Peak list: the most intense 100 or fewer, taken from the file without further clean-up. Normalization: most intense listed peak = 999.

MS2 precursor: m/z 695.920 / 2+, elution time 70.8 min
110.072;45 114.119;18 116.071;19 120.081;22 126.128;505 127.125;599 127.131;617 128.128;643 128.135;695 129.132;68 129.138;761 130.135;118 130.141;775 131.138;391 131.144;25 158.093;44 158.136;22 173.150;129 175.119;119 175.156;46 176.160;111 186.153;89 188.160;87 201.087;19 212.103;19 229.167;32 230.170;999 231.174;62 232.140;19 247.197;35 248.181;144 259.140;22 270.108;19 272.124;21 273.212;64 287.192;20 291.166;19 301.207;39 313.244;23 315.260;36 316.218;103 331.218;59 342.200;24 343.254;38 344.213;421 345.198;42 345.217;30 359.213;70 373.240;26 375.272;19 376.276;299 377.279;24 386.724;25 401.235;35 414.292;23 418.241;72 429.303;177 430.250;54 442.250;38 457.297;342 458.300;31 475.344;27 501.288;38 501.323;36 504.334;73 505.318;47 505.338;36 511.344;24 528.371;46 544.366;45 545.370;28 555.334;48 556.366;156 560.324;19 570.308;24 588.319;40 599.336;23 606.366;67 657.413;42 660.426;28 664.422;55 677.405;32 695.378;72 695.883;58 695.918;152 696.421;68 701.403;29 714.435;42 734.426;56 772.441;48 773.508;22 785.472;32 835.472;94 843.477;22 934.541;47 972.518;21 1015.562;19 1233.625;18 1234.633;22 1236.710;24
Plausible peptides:
1) (tmt)-NLVTGATEK(tmt), probability 0.99
Elemental formula: C55[13C]8H109N13[15N]2O19
Calculated mass: 1389.8233 Da
Cleavages seen: 8 of 8
Protein match: Peptidyl-prolyl cis-trans isomerase (EMIHUDRAFT_414143, R1E946)
Location: 81-89
Taxon: Emiliania huxleyi
Observed mass: 1389.825 Da
Interpreted peaks: 230.17 cleaved tag, 130.14 reporter, 129.14 reporter, 128.14 reporter, 128.13 reporter, 127.13 reporter, 127.13 reporter, 126.13 reporter, 344.21 b1, 131.14 reporter, 457.30 b2, 376.28 y1, 429.30 a2, 556.37 b3, 695.92 parent++, 130.14 reporter, 316.22 a1, 835.47 y6, 418.24 y6++, 696.42 parent++ M+1, 129.13 reporter, 606.37 y3, 231.17 cleaved tag M+1, 734.43 y5, 505.32 y2, 934.54 y7, 528.37 a3, 714.44 b5, 657.41 b4, 785.47 b6, 677.41 y4, 458.30 b2 M+1, 345.22 b1 M+1, 131.14 reporter, 377.28 y1 M+1, 1015.56 b8

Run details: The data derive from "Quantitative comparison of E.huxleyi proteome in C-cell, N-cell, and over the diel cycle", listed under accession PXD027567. Sample from Emiliania huxleyi. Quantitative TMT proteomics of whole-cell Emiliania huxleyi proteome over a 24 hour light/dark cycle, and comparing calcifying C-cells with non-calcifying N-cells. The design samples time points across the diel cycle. Digestion protease: trypsin. Note that the data were acquired on Q Exactive HF with HCD fragmentation.